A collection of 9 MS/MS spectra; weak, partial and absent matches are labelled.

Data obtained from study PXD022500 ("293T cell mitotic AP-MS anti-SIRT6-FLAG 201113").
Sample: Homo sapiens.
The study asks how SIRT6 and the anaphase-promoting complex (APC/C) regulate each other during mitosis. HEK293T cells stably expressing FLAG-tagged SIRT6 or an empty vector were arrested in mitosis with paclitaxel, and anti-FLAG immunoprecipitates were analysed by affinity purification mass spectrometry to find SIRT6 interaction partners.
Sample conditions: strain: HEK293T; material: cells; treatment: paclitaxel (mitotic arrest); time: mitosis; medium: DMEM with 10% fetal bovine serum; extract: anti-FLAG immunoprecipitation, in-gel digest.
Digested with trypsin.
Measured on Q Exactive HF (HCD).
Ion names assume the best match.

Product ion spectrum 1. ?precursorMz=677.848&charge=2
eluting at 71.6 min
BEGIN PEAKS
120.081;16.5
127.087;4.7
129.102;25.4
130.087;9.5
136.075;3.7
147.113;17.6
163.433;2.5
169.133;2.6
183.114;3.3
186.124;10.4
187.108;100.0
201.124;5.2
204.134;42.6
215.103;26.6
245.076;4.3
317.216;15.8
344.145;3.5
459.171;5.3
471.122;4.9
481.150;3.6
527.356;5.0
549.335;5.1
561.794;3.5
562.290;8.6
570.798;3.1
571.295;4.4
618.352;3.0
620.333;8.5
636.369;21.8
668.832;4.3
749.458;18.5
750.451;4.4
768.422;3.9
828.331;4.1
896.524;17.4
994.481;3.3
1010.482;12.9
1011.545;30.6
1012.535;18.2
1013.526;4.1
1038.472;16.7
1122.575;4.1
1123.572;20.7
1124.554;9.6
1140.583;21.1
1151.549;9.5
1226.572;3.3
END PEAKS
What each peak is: -
Candidates: unassigned

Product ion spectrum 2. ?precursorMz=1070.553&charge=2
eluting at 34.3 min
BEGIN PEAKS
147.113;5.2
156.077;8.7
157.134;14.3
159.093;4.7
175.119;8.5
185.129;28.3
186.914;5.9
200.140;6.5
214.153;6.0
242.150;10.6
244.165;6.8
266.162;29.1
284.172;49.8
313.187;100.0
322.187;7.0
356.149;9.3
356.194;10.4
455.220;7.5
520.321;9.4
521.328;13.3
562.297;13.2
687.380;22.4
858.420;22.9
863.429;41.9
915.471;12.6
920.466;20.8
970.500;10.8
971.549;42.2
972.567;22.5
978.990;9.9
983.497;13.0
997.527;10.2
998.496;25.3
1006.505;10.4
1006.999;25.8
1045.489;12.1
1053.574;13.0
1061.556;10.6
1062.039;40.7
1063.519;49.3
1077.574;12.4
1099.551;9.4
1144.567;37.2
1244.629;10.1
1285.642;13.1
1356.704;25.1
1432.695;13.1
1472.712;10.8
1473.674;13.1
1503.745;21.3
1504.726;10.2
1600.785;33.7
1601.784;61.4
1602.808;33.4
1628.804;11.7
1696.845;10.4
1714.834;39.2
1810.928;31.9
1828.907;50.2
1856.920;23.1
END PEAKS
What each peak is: 147.113: y1 +K; 284.172: y2 +H; 1077.574: y10; 1285.642: y12 +AD(na); 1432.695: y13 +F; 1503.745: y14 +A; 1600.785: y15 +P; 1714.834: y16 +N; 185.129: b2 +AI; 313.187: b3 +Q; 1063.519: b10; 1472.712: b14; 1856.920: b18; 266.162: y2-H2O; 863.429: b17-H2O^2; 920.466: b18-NH3^2; 157.134: a2; 1061.556: prec-H2O^2; 1062.039: prec-NH3^2; 242.150: internal IQ; 356.194: internal QIN; 1601.784: y15 iso1
Candidates:
- AIQINPAFADAHSNLASIHK with a sodium ion in place of a proton (+21.982 Da) (unlocalised) - probable

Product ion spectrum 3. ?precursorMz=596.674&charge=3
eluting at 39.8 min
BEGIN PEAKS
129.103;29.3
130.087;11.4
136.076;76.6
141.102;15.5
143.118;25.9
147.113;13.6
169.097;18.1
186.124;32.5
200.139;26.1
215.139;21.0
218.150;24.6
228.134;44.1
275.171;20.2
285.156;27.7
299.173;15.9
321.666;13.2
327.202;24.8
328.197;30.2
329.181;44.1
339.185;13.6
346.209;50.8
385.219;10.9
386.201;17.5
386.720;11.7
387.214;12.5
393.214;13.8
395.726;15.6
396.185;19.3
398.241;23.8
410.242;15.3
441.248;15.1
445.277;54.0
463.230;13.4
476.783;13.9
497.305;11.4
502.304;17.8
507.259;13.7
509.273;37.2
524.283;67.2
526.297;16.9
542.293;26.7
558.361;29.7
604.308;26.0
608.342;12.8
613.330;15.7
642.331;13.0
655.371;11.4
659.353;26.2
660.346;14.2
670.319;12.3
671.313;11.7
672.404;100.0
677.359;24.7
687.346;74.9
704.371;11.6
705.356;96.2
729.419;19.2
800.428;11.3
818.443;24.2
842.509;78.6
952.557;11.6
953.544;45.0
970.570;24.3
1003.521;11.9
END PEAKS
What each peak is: 147.113: y1 +K; 218.150: y2 +A; 346.209: y3 +Q; 445.277: y4 +V; 558.361: y5 +L; 672.404: y6 +N; 842.509: y8 +GI; 970.570: y9 +Q; 542.293: b4; 705.356: b5 +Y; 818.443: b6 +I; 1003.521: b8 +QG; 129.103: y1-H2O; 130.087: y1-NH3; 200.139: y2-H2O; 328.197: y3-H2O; 329.181: y3-NH3; 655.371: y6-NH3; 953.544: y9-NH3; 410.242: b3-H2O; 524.283: b4-H2O; 687.346: b5-H2O; 800.428: b6-H2O; 677.359: a5; 228.134: internal IN; 285.156: internal GIN; 299.173: internal IQG; 327.202: internal NLV; 398.241: internal GINL; 136.076: immonium Y
Candidates:
- (cam)-EIKNYIQGINLVQAK - uncertain
- EIK(cam)NYIQGINLVQAK - outside chance
Localization is not certain.

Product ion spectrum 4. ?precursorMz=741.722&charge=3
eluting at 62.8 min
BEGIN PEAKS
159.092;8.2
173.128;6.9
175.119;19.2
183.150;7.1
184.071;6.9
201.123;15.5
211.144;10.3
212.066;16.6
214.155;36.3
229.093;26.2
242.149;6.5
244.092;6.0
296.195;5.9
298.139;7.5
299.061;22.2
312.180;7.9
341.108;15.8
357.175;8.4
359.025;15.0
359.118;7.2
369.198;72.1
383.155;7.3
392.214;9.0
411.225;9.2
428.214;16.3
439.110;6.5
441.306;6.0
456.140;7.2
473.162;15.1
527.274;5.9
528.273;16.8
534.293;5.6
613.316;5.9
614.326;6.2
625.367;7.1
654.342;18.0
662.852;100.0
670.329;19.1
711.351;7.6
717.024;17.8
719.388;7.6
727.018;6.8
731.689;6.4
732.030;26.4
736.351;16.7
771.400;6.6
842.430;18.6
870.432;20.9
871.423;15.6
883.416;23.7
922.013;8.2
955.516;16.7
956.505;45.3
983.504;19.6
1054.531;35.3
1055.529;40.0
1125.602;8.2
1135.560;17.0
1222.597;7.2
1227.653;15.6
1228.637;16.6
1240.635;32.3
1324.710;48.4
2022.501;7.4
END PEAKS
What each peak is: 175.119: y1 +R; 369.198: y2 +H(cam); 670.329: y5 +SVD; 870.432: y7 +TV; 1227.653: y10 +PLF; 614.326: y10^2; 1324.710: y11 +P; 662.852: y11^2; 719.388: y12^2 +I; 229.093: b2 +NN; 473.162: b4 +ED; 654.342: y11-NH3^2; 212.066: b2-NH3; 341.108: b3-NH3; 456.140: b4-NH3; 359.118: internal NED
Candidates:
- NNEDISIIPPLFTVSVDH(cam)R - favoured

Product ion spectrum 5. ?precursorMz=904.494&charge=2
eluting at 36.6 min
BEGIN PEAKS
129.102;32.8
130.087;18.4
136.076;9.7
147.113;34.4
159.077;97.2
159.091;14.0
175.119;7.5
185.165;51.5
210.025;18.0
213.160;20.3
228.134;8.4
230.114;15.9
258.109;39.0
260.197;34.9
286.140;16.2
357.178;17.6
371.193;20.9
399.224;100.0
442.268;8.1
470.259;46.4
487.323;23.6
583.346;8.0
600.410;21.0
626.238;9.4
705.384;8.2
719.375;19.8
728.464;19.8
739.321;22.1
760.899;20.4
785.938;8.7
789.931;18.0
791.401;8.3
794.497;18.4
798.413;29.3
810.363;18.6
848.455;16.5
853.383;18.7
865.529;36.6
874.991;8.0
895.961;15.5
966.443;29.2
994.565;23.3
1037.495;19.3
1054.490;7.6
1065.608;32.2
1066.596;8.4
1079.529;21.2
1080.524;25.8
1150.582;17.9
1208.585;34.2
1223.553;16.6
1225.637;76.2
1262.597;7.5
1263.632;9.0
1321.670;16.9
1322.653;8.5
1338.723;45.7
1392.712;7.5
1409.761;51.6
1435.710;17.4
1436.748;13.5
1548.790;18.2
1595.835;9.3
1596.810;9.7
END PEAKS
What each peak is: 147.113: y1 +K; 260.197: y2 +I; 487.323: y4 +NL; 600.410: y5 +I; 728.464: y6 +Q; 865.529: y7 +H; 994.565: y8 +E; 1065.608: y9 +A; 1225.637: y10 +C(cam); 1338.723: y11 +L; 1409.761: y12 +A; 705.384: y12^2; 1595.835: y13 +E(cam); 798.413: y13^2; 213.160: b2 +LV; 399.224: b3 +E(cam); 470.259: b4 +A; 583.346: b5 +L; 1080.524: b9; 1208.585: b10 +Q; 1321.670: b11 +I; 1435.710: b12 +N; 1548.790: b13 +L; 129.102: y1-H2O; 130.087: y1-NH3; 185.165: a2; 442.268: a4; 228.134: internal IN; 230.114: internal E(cam)A-CO; 258.109: internal E(cam)A; 286.140: internal VE(cam); 357.178: internal VE(cam)A; 371.193: internal E(cam)AL
Candidates:
- LVE(cam)ALC(cam)AEHQINLIK - probable

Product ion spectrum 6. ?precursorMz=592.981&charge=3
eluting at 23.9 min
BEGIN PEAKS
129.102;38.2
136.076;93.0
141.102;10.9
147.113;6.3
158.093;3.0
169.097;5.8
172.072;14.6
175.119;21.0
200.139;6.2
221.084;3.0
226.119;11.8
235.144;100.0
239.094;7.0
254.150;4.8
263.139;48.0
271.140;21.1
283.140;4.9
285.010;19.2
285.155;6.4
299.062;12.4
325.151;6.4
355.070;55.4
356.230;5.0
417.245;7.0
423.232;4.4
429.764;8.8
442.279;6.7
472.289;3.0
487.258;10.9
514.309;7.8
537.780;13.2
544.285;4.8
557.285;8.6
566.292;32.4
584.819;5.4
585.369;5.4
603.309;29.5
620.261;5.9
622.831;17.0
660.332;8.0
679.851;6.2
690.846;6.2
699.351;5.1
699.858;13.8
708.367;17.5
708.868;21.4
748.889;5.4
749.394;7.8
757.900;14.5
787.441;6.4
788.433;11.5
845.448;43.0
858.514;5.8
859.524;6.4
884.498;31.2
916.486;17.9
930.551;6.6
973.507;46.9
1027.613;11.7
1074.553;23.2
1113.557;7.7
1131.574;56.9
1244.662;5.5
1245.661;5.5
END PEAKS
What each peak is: 175.119: y1 +R; 417.245: y3 +LE; 603.309: y4 +E(cam); 660.332: y5 +G; 788.433: y6 +K; 845.448: y7 +G; 423.232: y7^2; 916.486: y8 +A; 973.507: y9 +G; 487.258: y9^2; 1074.553: y10 +T; 537.780: y10^2; 1131.574: y11 +G; 566.292: y11^2; 1244.662: y12 +L; 622.831: y12^2; 679.851: y13^2 +N; 708.367: y14^2 +G; 757.900: y15^2 +V; 263.139: b2 +VY; 158.093: y1-NH3; 1113.557: y11-H2O; 557.285: y11-H2O^2; 699.858: y14-NH3^2; 748.889: y15-H2O^2; 749.394: y15-NH3^2; 235.144: a2; 172.072: internal GN; 271.140: internal VGN; 285.155: internal GNL; 136.076: immonium Y; 708.868: y14^2 iso1; 1245.661: y12 iso1
Candidates:
- VYVGNLGTGAGKGE(cam)LER - uncertain
- VYVGNLGTGAGK(cam)GELER - outside chance
Localization is not certain.

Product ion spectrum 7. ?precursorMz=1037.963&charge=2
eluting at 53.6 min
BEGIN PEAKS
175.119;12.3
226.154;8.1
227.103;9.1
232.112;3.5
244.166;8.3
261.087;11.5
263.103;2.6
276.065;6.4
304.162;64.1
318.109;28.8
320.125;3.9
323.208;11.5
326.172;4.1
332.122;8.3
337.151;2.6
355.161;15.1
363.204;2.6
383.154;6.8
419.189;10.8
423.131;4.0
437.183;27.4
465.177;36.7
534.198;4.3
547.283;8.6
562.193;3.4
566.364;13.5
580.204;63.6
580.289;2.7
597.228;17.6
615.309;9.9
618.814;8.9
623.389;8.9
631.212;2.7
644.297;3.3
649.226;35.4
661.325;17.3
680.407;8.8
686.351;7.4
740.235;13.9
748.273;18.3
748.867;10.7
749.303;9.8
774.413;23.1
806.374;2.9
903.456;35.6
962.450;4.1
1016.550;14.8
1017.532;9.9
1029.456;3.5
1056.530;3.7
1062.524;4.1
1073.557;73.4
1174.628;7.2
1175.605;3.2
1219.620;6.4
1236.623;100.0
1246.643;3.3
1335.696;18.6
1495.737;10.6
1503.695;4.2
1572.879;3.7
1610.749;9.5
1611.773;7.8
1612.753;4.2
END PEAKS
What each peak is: 175.119: y1 +R; 304.162: y2 +E; 419.189: y3 +D; 547.283: y4 +K; 661.325: y5 +N; 774.413: y6 +L; 903.456: y7 +E; 1073.557: y9 +GL; 1236.623: y10 +Y; 618.814: y10^2; 1335.696: y11 +V; 1610.749: y13 +DC(cam); 261.087: b2 +YD(-h2o); 318.109: b3 +G; 465.177: b4 +F; 580.204: b5 +D; 740.235: b6 +C(cam); 644.297: y5-NH3; 1056.530: y9-NH3; 562.193: b5-H2O; 437.183: a4; 1029.456: prec-NH3^2; 263.103: internal FD; 276.065: internal DC(cam); 320.125: internal GFD; 423.131: internal FDC(cam)
Candidates:
- YD(-h2o)GFDC(cam)VYGLELNKDER - probable

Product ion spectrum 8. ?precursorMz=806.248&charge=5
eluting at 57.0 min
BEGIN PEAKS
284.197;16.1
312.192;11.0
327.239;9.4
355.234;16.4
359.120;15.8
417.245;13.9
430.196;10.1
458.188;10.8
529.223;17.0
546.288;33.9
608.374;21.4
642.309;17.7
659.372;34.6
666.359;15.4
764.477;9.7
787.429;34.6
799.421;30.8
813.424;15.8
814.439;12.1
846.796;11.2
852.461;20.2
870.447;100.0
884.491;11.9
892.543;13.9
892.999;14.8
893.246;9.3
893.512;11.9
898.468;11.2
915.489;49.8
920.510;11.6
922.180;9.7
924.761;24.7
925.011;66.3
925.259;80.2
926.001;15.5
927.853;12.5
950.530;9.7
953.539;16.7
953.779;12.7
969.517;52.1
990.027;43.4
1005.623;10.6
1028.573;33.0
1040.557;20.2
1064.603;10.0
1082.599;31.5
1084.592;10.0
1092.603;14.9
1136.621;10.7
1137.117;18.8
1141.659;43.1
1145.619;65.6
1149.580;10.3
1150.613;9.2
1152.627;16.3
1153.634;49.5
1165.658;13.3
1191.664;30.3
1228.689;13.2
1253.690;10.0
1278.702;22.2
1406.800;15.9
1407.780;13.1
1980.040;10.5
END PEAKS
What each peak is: -
Candidates: no reliable match

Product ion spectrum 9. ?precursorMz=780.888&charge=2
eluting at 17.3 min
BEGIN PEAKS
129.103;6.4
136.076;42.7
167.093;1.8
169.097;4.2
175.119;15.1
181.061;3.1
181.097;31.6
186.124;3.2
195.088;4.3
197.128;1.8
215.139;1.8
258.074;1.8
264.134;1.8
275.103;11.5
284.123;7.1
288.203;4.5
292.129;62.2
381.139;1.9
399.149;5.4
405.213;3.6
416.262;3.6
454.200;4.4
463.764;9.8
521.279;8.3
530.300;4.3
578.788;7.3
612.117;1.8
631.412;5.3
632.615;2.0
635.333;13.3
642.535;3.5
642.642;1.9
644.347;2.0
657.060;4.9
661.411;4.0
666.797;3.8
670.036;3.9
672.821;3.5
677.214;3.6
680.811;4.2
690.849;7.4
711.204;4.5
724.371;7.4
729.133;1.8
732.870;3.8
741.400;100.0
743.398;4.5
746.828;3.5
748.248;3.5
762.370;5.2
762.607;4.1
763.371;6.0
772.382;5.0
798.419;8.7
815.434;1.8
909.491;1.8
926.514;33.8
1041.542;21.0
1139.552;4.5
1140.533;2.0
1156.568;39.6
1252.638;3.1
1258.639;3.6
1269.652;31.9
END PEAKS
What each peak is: 175.119: y1 +R; 288.203: y2 +I; 416.262: y3 +Q; 530.300: y4 +N; 644.347: y5 +N; 741.400: y6 +P; 926.514: y7 +K(cam); 463.764: y7^2; 1041.542: y8 +D; 521.279: y8^2; 1156.568: y9 +D; 578.788: y9^2; 1269.652: y10 +I; 635.333: y10^2; 292.129: b2 +YQ; 405.213: b3 +I; 724.371: y6-NH3; 909.491: y7-NH3; 1139.552: y9-NH3; 1252.638: y10-NH3; 690.849: y11-NH3^2; 275.103: b2-NH3; 264.134: a2; 772.382: prec-NH3^2; 136.076: immonium Y
Candidates:
- YQIDDK(cam)PNNQIR - uncertain